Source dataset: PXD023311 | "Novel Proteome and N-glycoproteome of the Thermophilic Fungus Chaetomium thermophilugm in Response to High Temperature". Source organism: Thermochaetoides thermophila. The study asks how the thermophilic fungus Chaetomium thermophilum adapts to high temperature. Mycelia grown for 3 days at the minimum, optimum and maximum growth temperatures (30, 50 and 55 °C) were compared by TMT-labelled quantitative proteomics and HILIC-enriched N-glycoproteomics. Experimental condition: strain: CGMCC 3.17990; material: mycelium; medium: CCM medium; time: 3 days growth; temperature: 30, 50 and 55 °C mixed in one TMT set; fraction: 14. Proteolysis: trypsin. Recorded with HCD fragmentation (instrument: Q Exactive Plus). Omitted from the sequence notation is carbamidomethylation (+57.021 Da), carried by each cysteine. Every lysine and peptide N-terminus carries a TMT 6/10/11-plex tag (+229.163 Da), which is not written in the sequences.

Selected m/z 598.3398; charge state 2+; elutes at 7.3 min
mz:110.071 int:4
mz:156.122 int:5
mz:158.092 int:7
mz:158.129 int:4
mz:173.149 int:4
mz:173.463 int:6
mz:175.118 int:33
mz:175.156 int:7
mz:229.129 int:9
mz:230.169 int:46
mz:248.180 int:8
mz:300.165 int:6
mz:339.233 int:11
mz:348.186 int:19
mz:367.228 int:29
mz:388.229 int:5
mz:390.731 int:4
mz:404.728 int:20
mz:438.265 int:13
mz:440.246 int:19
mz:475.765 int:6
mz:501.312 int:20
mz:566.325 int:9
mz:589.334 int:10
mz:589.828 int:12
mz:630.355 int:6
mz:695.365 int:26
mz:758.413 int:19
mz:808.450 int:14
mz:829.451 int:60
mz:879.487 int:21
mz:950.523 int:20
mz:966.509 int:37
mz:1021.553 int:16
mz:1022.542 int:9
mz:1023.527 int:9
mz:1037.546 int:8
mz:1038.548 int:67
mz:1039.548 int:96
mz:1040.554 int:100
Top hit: HAQELAAAR [99%]
Calculated mass: 1194.6672 Da
Explained intensity: 56%
Source protein: Uncharacterized protein (CTHT_0043130, G0SAQ6)
Observed mass: 1194.665 Da
Order not fixed by the main ion series: none
Peak assignments:
mz:110.071 int:4 (Imm-H)
mz:156.122 int:5 (?)
mz:158.092 int:7 (y1-NH3)
mz:158.129 int:4 (?)
mz:173.149 int:4 (?)
mz:173.463 int:6 (?)
mz:175.118 int:33 (y1)
mz:175.156 int:7 (?)
mz:229.129 int:9 (y2-NH3)
mz:230.169 int:46 (intact tag)
mz:248.180 int:8 (?)
mz:300.165 int:6 (y3-NH3)
mz:339.233 int:11 (a1)
mz:348.186 int:19 (b4^2)
mz:367.228 int:29 (b1)
mz:388.229 int:5 (y4)
mz:390.731 int:4 (?)
mz:404.728 int:20 (b5^2)
mz:438.265 int:13 (b2)
mz:440.246 int:19 (b6^2)
mz:475.765 int:6 (b7^2)
mz:501.312 int:20 (y5)
mz:566.325 int:9 (b3)
mz:589.334 int:10 (parent-H2O^2)
mz:589.828 int:12 (parent-NH3^2)
mz:630.355 int:6 (y6)
mz:695.365 int:26 (b4)
mz:758.413 int:19 (y7)
mz:808.450 int:14 (b5)
mz:829.451 int:60 (y8)
mz:879.487 int:21 (b6)
mz:950.523 int:20 (b7)
mz:966.509 int:37 (?)
mz:1021.553 int:16 (b8)
mz:1022.542 int:9 (?)
mz:1023.527 int:9 (?)
mz:1037.546 int:8 (?)
mz:1038.548 int:67 (?)
mz:1039.548 int:96 (?)
mz:1040.554 int:100 (?)